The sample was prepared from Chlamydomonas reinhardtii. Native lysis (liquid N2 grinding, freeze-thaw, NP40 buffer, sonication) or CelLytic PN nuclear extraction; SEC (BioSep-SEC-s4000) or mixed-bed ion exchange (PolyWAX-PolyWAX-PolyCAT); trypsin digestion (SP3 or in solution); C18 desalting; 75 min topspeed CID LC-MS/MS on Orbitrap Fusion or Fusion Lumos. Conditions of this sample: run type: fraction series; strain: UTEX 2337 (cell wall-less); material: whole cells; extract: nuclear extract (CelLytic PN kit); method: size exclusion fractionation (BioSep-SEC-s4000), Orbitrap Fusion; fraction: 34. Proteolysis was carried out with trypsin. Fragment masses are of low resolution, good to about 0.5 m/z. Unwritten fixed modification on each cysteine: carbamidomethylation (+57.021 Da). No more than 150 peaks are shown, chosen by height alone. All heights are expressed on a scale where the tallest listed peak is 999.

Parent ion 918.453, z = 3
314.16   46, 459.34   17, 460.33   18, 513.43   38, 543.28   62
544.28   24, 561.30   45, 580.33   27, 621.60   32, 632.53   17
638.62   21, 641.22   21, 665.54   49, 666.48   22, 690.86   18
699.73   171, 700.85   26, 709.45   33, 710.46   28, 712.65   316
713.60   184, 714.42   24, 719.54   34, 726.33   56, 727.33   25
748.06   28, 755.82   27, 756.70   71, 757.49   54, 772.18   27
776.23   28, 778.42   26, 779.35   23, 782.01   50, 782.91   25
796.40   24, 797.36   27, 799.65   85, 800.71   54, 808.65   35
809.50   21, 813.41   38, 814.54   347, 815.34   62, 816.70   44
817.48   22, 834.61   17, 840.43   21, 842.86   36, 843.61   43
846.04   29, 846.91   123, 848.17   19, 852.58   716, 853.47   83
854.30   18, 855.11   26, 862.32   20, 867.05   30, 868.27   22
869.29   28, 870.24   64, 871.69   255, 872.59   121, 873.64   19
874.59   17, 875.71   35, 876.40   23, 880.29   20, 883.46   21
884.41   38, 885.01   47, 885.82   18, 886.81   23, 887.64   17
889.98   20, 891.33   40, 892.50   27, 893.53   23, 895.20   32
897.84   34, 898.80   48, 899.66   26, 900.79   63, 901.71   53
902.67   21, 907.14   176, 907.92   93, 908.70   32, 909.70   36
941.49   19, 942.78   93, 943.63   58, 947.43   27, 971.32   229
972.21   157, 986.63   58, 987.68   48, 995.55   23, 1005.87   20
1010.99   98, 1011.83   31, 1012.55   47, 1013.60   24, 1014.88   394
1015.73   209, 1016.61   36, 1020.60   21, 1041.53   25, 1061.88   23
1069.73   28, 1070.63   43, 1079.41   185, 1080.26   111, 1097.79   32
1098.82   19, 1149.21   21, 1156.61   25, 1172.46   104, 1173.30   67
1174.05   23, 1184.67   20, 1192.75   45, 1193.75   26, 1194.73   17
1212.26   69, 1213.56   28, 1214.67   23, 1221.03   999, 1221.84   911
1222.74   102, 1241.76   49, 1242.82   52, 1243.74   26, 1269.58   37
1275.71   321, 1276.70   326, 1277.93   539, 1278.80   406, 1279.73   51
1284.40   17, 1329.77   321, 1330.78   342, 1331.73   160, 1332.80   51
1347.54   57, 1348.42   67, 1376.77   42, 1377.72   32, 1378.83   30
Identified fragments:
- 314.16: b3
- 543.28: y5
- 544.28: y5 13C
- 699.73: y14²⁺
- 726.33: b6
- 727.33: b6 13C
- 799.65: y16²⁺
- 813.41: b7
- 814.54: y25³⁺
- 871.69: y18²⁺
- 907.14: y19²⁺
- 942.78: y20²⁺
- 971.32: y21²⁺
- 986.63: y10
- 1012.55: b10
- 1013.60: b10 13C
- 1014.88: y22²⁺
- 1079.41: y23²⁺
- 1172.46: y24²⁺
- 1221.03: y25²⁺
- 1241.76: y13
- 1277.93: y26²⁺
Hits:
1. AQNPWESGAAGSSIRPSAPSTSATAPVR | 0.99
Molecular formula: C116H185N37O41
Share of listed intensity explained: 32%
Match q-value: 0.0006
Precursor neutral mass: 2752.337 Da
Order not fixed by the main ion series: A1-Q2, G11-S12, S13-I14, P16-A18, P19-A23, T24-R28